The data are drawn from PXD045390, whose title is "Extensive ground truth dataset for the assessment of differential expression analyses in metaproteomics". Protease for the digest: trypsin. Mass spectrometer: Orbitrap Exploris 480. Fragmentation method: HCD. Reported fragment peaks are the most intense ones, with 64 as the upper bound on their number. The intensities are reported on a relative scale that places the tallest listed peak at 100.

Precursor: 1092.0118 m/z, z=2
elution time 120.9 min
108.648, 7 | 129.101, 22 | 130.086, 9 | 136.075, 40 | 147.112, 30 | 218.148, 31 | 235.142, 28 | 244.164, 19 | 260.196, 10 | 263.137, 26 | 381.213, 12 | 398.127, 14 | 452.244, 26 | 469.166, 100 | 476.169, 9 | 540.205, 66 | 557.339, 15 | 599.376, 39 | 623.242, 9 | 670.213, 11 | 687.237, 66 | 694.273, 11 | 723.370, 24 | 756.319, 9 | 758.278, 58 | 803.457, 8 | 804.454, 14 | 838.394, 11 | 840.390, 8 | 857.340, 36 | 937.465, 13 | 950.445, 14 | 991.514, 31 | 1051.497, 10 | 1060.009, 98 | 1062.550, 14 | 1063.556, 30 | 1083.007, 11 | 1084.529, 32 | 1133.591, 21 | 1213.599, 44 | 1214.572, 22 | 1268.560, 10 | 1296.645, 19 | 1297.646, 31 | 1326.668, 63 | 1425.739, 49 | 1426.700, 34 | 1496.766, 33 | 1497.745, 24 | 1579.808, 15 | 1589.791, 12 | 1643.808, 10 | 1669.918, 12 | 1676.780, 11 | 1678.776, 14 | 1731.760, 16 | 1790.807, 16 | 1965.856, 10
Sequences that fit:
  [Gln->pyro-Glu]-QGDNAAM[Oxidation]AVIEFVDRDAYAK	near certain, 99%
Modified residues: cyclisation to pyroglutamate on the N-terminus and oxidation on M7
Chemical formula: C94H143N25O33S
Mass error: +4.1 ppm
Fragment assignments:
147.112: y1
218.148: y2
381.213: y3
452.244: y4
723.370: y6
838.394: y7
937.465: y8
1084.529: y9
1213.599: y10
1326.668: y11
1425.739: y12
1496.766: y13
1643.808: y14
398.127: b4
469.166: b5
540.205: b6
687.237: b7
758.278: b8
857.340: b9
1731.760: b16
1965.856: b18
129.101: y1-H2O
130.086: y1-NH3
1579.808: y14-CH4SO
623.242: b7-CH4SO
670.213: b7-NH3
694.273: b8-CH4SO
1060.009: p-CH4SO^2
1083.007: p-H2O^2
136.075: Imm-Y